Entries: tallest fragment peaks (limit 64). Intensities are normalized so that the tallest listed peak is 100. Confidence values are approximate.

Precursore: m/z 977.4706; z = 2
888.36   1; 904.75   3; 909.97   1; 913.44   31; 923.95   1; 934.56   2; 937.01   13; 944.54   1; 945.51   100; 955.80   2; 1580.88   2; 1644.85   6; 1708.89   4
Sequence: [+229.1629]-INM[+15.9949]NGINNSSGM[+15.9949]VDAR
Confidence in the match: 0.60
Close rivals: none close
Neutral mass: 1952.927 Da
What each peak is: 1708.89 is b(14)

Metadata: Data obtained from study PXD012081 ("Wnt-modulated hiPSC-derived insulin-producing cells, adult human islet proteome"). The biological source of the sample is Homo sapiens. Digestion protease: trypsin. Precursors were fragmented using CID; instrument: Orbitrap Fusion. MS2 resolution: low (0.5 m/z tolerance).